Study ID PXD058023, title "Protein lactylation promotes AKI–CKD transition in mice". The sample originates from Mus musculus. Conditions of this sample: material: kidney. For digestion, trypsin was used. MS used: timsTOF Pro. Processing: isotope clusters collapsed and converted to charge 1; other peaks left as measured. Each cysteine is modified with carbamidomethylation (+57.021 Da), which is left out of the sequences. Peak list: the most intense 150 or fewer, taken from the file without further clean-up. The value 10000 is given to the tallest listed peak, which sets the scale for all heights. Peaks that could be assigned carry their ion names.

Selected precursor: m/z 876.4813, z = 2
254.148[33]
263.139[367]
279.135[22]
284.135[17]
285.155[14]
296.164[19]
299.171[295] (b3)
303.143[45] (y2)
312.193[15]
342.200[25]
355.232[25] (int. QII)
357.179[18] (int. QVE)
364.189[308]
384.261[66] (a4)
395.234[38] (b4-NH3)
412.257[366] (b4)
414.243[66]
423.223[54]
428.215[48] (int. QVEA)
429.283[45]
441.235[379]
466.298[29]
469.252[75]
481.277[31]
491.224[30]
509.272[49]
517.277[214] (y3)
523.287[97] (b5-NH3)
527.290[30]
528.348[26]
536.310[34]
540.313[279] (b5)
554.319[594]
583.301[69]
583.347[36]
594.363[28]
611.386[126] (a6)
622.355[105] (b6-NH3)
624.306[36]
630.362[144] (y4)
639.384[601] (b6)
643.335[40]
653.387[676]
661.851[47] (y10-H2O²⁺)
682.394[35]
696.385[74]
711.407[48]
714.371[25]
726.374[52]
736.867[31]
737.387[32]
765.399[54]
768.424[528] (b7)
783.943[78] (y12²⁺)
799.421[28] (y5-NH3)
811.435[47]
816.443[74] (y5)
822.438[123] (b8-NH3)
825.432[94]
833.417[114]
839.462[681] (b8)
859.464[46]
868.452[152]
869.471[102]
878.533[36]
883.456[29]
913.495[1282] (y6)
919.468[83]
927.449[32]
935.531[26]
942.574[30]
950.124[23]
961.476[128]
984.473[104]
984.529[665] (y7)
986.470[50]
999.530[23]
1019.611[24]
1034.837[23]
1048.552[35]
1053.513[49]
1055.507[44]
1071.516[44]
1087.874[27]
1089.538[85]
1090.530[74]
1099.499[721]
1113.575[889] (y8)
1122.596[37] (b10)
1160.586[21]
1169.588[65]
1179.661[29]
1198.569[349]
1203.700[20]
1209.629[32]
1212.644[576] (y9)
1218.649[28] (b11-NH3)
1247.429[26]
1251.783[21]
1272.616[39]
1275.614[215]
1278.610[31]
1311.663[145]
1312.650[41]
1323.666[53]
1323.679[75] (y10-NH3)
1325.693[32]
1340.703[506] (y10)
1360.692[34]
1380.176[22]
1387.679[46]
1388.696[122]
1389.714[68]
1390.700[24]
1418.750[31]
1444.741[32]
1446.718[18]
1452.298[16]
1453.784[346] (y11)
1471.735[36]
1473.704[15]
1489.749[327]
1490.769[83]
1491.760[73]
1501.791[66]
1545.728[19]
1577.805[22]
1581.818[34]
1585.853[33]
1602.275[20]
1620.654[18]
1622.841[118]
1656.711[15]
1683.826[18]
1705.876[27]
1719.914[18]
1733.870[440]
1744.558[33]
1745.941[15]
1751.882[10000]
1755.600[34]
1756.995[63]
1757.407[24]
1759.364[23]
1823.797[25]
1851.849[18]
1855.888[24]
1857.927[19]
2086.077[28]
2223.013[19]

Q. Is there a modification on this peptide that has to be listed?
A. Modified: yes (hydroxyisobutyrylation on K12).

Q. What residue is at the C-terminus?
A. The residue is phenylalanine (F).

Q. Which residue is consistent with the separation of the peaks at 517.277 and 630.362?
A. Observed difference: 113.085. Matching residue: leucine or isoleucine (L/I). Residue mass: 113.084.

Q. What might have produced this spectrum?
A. GQIIQVEAPWIK[hydroxyisobutyryl]HF
Assignment confidence: 0.90

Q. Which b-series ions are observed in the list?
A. b3, b4, b5, b6, b7, b8 and b10.

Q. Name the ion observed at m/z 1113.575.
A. m/z 1113.575 is y8: the last 8 residues (EAPWIKHF), charge 1+.

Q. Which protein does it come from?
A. D-amino-acid oxidase (Dao, P18894), residues 198 to 211.

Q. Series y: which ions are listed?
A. y2, y3, y4, y5, y6, y7, y8, y9, y10, y11 and y12.